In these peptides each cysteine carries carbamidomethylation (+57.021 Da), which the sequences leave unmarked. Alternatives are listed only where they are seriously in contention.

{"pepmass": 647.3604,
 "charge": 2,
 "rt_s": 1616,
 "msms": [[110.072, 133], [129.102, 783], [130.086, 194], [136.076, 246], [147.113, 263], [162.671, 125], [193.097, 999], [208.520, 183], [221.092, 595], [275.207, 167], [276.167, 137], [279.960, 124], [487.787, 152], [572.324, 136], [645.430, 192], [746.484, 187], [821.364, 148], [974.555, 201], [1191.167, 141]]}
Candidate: GYVNNTTVAVKK
Assignment confidence: 0.99
Other possibilities: none
Modified residues: none
Elemental formula: C57H96N16O18
Monoisotopic mass: 1292.7089 Da
Mass error: -2.0 ppm
Share of listed intensity explained: 78%
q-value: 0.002
From protein: Interleukin-1 receptor-associated kinase 4 (IRAK4, Q9NWZ3)
Protein positions: 203-214
Measured neutral mass: 1292.706 Da
Annotation: 129.102: y1-H2O, 130.086: y1-NH3, 136.076: Imm-Y, 147.113: y1, 193.097: a2, 221.092: b2, 275.207: y2, 487.787: y9^2, 645.430: y6, 746.484: y7, 974.555: y9

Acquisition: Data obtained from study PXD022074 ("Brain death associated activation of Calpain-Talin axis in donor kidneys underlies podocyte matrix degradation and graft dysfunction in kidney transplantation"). Sample from Homo sapiens. The sample: run type: fraction series; material: kidney cortex biopsy, pooled; fraction: gel slice 13. For digestion, trypsin was used. Data acquired on Q Exactive HF.